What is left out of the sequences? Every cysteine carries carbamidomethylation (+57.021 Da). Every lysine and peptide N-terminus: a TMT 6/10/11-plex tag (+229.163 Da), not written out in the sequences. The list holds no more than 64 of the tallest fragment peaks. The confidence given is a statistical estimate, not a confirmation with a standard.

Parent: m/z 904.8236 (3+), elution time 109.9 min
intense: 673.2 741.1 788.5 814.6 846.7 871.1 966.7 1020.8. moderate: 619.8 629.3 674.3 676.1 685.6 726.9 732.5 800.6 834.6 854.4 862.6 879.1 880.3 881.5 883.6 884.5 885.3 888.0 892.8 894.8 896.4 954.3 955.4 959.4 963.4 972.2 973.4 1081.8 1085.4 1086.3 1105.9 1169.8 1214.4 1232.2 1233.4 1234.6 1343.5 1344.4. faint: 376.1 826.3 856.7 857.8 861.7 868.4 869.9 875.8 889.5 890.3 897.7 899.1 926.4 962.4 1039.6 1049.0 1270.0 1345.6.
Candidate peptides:
* GQTLPLDFIEHFLALDGLQEAR 0.99
Mods: only the fixed ones; Monoisotopic mass: 2711.4486 Da; Precursor mass error: +0.2 ppm; Matched intensity: 51%; Cleavages seen: 12 of 21; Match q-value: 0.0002; Protein's organism: Mus musculus; Neutral mass: 2711.449 Da
Labelled peaks:
ion	m/z
b(12)²⁺	814.6
b(13)²⁺	871.1
b(16)²⁺	1020.8
b(11)²⁺	741.1
y(6)	673.2
y(7)	788.5
y(10)	1085.4
y(9)	972.2
y(15)²⁺	880.3
y(12)²⁺	685.6
y(10) isotope	1086.3
y(9) isotope	973.4
b(7) or y(9)-H2O	954.3
y(6) isotope	674.3
b(4)	629.3
b(10)	1343.5
b(19)²⁺	1169.8
b(18)²⁺	1105.9
b(21)²⁺	1270.0
b(17)²⁺	1049.0
a(7)	926.4

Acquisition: The sample was prepared from Mus musculus. Peptides were produced with trypsin as the protease. The fragmentation method was CID. Fragments were measured at unit resolution, so match them within 0.5 m/z.